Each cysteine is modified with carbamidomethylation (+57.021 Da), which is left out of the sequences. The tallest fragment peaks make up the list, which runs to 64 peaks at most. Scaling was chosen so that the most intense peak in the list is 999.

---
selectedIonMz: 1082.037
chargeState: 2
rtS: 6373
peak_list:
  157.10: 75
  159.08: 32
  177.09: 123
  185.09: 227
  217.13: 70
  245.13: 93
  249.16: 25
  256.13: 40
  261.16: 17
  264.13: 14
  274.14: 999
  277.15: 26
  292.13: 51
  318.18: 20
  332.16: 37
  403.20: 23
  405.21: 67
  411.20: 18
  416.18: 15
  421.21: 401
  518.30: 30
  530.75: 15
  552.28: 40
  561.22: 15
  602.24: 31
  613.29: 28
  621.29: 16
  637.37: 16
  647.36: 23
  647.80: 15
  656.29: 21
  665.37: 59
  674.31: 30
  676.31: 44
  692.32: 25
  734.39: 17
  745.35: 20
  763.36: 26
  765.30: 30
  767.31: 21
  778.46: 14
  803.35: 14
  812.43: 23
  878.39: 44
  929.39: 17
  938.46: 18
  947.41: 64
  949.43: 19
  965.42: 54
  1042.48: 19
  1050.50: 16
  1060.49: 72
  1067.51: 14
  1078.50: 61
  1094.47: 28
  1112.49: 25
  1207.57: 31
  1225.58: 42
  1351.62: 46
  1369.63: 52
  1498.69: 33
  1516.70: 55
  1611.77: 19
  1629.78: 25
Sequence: IYQGTEADSIFSGFLIFPSA (very high, 99%)
Calculated monoisotopic mass: 2162.0572 Da | Explained intensity: 83% | Backbone bonds with an ion: 14 of 19 | Organism: Mus musculus | Precursor neutral mass: 2162.059 Da | Order not shown by the fragments: I1-Y2, G4-E6, S12-G13, S19-A20
Fragment ions: int(PS-CO) 157.10 | y2-H2O 159.08 | y2 177.09 | int(PS) 185.09 | int(FP-CO) 217.13 | int(FP) 245.13 | a2 249.16 | y3-H2O 256.13 | int(IF) 261.16 | int(YQ-CO) 264.13 | y3 274.14 | b2 277.15 | int(YQ) 292.13 | int(GFL) 318.18 | int(FPS) 332.16 | y4-H2O 403.20 | b3 405.21 | int(QGTE) 416.18 | y4 421.21 | b6-H2O 674.31 | b6 692.32 | b7-H2O 745.35 | b7 763.36 | b8 878.39 | b9-H2O 947.41 | b9 965.42 | a10 1050.50 | b10-H2O 1060.49 | b10 1078.50 | b11-H2O 1207.57 | b11 1225.58 | b13-H2O 1351.62 | b13 1369.63 | b14-H2O 1498.69 | b14 1516.70 | b15-H2O 1611.77 | b15 1629.78

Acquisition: The sample analysed here came from Mus musculus. Brain homogenate TRAP with anti-GFP magnetic beads after bead and IgG pre-clearing, KCl washes, Laemmli elution, SDS-PAGE single gel slice, in-gel trypsin/Lys-C digestion, label-free LC-MS/MS on Q Exactive HF-X. The protein sample was treated with trypsin for digestion. Note that fragmentation was by HCD.